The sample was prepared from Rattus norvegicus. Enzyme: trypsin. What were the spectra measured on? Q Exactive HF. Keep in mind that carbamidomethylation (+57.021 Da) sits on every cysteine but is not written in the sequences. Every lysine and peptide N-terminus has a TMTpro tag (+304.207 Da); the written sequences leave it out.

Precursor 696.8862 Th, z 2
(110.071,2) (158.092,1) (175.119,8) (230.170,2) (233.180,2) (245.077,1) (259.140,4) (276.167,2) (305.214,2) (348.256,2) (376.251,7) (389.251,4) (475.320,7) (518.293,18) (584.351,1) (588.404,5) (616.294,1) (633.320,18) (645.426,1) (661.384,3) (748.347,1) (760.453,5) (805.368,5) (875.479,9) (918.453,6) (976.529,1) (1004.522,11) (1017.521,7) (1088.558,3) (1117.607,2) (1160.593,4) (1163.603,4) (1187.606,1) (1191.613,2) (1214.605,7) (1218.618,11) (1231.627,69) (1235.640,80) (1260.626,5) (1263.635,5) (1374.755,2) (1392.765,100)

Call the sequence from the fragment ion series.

The neutral mass calculated from the precursor m/z 696.8862 and charge 2+ is 1391.758 Da.

y series, read from the C-terminus, starting from water plus a proton (19.018):
y1 175.119: +156.101 = R
y2 276.167: +101.048 = T
y3 389.251: +113.084 = L/I
y4 518.293: +129.042 = E
y5 633.320: +115.027 = D
y6 748.347: +115.027 = D
y7 805.368: +57.021 = G
y8 918.453: +113.085 = L/I
y9 1017.521: +99.068 = V
MH+ minus the last y ion: 375.24 = A with the terminal +304.21

Starting from a proton (1.007), the b series reads from the N-terminus:
b1 376.251: +375.244 = A with the terminal +304.21
b2 475.320: +99.069 = V
b3 588.404: +113.084 = L/I
b4 645.426: +57.022 = G
b5 760.453: +115.027 = D
b6 875.479: +115.026 = D
b7 1004.522: +129.043 = E
b8 1117.607: +113.085 = L/I
How far from the last b ion to MH+ minus water? 257.15 = a gap that could be R + T

With a calculated mass of 1391.758 Da, AVLGDDEITR is the matched peptide. The ladders do not distinguish L from I.

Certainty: near certain, 99%
Matched peaks:
158.092 y1-NH3
175.119 y1
259.140 y2-NH3
276.167 y2
305.214 tag ion
348.256 a1
376.251 b1
389.251 y3
475.320 b2
518.293 y4
588.404 b3
616.294 y5-NH3
633.320 y5
645.426 b4
748.347 y6
760.453 b5
805.368 y7
875.479 b6
918.453 y8
976.529 a7
1004.522 b7
1017.521 y9
1117.607 b8
1392.765 precursor